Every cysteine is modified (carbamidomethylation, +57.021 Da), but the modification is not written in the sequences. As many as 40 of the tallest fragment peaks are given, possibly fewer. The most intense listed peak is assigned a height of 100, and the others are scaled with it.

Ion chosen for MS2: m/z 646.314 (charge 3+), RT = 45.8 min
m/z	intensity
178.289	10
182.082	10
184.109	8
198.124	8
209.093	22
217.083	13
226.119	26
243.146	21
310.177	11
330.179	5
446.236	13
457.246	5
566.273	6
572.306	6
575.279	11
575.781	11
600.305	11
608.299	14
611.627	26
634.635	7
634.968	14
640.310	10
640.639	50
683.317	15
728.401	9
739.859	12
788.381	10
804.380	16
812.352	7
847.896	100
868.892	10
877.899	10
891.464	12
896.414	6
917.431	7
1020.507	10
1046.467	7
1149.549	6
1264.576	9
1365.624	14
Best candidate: NKSEITDEEYKE(me)FYK (fairly high)
Modified residues: methylation on E12; Calculated monoisotopic mass: 1935.9102 Da; Intensity explained: 76%; Backbone bonds with an ion: 13 of 14; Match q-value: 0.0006; Protein match: Chaperone protein HtpG (htpG, P0A6Z5); Protein positions: 237-251; Taxon: Escherichia coli; Residues the ladder does not order: Y14-K15
Annotated peaks: 847.90 -> y13^2, 640.64 -> precursor-NH3^3, 226.12 -> b2-NH3, 243.15 -> b2, 804.38 -> y12^2, 683.32 -> y10^2, 608.30 -> y14^3, 1365.62 -> y10, 217.08 -> internal-SE, 446.24 -> y6^2, 891.46 -> y6, 739.86 -> y11^2, 575.78 -> y8^2 M+1, 310.18 -> y2, 600.31 -> y4, 575.28 -> y8^2, 788.38 -> b7, 1020.51 -> y7, 640.31 -> precursor-H2O^3, 728.40 -> y5, 1264.58 -> y9, 917.43 -> b8, 1046.47 -> b9, 572.31 -> b5, 566.27 -> y8-H2O^2, 1149.55 -> y8, 457.25 -> y3, 330.18 -> b3

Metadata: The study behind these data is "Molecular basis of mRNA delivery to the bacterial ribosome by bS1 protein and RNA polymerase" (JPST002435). Sample source (organism): Escherichia coli. The sample: fraction: peptide SEC fraction 11. Cleavage enzyme: trypsin. Measured on Orbitrap Fusion Lumos (HCD).